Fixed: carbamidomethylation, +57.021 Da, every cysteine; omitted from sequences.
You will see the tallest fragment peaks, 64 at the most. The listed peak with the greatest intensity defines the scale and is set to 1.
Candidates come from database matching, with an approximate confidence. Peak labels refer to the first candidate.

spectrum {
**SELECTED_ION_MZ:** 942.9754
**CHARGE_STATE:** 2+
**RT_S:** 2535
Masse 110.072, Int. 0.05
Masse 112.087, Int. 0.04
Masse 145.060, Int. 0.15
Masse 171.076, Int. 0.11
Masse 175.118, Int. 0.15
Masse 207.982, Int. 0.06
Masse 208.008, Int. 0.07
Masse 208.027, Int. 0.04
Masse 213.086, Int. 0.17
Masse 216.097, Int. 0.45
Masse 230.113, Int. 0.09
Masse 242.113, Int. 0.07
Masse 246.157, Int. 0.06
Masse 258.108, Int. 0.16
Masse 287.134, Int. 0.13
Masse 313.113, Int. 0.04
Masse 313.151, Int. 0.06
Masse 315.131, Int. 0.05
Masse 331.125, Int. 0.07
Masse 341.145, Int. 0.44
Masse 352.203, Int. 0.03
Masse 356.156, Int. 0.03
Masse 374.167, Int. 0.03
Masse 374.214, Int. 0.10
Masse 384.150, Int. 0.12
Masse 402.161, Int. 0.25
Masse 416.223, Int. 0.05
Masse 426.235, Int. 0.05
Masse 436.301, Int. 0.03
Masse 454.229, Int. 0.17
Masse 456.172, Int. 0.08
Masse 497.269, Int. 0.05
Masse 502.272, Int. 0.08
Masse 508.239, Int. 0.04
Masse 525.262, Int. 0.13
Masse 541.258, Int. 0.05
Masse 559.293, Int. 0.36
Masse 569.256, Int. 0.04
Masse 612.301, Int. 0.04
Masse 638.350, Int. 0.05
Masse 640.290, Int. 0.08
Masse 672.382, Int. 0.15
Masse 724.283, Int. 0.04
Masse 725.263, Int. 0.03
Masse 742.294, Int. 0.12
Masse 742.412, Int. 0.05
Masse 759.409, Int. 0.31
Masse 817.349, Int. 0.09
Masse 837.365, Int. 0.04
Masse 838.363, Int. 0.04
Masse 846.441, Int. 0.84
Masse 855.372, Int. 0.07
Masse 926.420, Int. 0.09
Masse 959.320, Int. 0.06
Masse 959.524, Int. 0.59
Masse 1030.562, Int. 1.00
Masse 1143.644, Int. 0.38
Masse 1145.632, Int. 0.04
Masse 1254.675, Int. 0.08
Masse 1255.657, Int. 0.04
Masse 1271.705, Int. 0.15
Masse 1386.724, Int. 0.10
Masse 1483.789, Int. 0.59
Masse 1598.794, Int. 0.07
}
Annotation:
- imm. R-NH3, 112.087
- b2, 145.060
- y1, 175.118
- int. DP, 213.086
- b3, 216.097
- y2, 246.157
- int. AAD, 258.108
- b4, 287.134
- int. GAAD, 315.131
- int. PDQ, 341.145
- a5, 374.167
- y3, 374.214
- b5-H2O, 384.150
- b5, 402.161
- int. PDQL, 454.229
- int. DPDQ, 456.172
- y4, 502.272
- int. PDQLA, 525.262
- y5, 559.293
- int. PDQLAL, 638.350
- y6, 672.382
- b8-H2O, 724.283
- b8, 742.294
- y7, 759.409
- b9-H2O, 837.365
- b9-NH3, 838.363
- y8, 846.441
- b10, 926.420
- y9, 959.524
- y10, 1030.562
- y11, 1143.644
- y12-NH3, 1254.675
- y12, 1271.705
- y13, 1386.724
- y14, 1483.789
Best candidate: SGAADPDQLALSSLGQQAR [almost certain]
Modifications: none; Chemical formula: C77H129N25O30; Monoisotopic mass: 1883.9337 Da; Precursor error: +1.3 ppm; Backbone bonds with an ion: 17 of 18; Precursor neutral mass: 1883.936 Da; Order not shown by the fragments: S1-G2

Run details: Proteins were subjected to digestion with trypsin. Spectra were recorded on Q Exactive using HCD fragmentation.